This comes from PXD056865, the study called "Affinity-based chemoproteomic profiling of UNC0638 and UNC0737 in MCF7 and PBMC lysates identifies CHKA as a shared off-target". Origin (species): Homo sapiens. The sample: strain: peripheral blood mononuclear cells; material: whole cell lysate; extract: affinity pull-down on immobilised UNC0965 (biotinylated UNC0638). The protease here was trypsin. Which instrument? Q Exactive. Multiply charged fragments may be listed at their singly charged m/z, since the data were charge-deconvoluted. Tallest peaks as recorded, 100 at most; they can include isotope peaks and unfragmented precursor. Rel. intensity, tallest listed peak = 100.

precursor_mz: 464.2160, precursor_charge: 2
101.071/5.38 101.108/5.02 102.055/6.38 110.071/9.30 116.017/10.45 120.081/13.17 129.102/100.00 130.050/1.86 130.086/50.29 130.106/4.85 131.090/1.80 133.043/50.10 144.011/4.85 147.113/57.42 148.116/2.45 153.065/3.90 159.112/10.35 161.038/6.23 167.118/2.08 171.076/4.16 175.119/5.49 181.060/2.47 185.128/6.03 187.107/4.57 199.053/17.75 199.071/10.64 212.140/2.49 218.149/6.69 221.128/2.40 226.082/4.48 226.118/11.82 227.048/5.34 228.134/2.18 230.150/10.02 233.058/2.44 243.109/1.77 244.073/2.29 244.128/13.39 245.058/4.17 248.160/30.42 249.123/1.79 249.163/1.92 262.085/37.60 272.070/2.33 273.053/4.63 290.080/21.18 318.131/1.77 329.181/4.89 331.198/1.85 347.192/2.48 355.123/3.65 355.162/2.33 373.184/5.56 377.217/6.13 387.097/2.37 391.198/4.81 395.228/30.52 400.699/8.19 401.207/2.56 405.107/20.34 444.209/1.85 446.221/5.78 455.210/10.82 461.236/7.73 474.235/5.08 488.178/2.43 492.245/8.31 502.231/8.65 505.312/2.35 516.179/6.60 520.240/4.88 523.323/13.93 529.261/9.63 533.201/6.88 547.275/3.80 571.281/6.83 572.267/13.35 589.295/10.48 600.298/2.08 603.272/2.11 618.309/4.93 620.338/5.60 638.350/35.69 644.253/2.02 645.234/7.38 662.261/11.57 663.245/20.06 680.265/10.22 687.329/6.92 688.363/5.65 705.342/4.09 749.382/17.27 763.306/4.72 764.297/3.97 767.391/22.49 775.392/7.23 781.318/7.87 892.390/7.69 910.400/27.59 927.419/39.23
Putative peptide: C[Carbamidomethyl]EDKFTK (prob. 0.99)
Mods: carbamidomethylation on C1; Calculated monoisotopic mass: 926.4168 Da; Matched intensity: 68%; Observed mass: 926.417 Da
Assigned peaks: y1 (147.113) | y2 (248.160) | y3 (395.228) | y4 (523.323) | y5 (638.350) | y6 (767.391) | b2 (290.080) | b3 (405.107) | b4 (533.201) | b5 (680.265) | b6 (781.318) | y1-H2O (129.102) | y1-NH3 (130.086) | y2-H2O (230.150) | y3-H2O (377.217) | y4-H2O (505.312) | y5-H2O (620.338) | y6-H2O (749.382) | b2-H2O (272.070) | b3-H2O (387.097) | b4-NH3 (516.179) | b5-H2O (662.261) | b5-NH3 (663.245) | b6-H2O (763.306) | b6-NH3 (764.297) | a1 (133.043) | a2 (262.085) | p-H2O^2 (455.210) | p (927.419) | int(FT-CO) (221.128) | int(DK) (244.128) | int(FT) (249.123) | int(DKF) (391.198) | int(DKFT) (492.245) | int(EDKF) (520.240) | imm K (101.108) | imm E (102.055) | imm F (120.081) | y1-H2O iso1 (130.106) | y1-NH3 iso1 (131.090) | y1 iso1 (148.116) | y2 iso1 (249.163)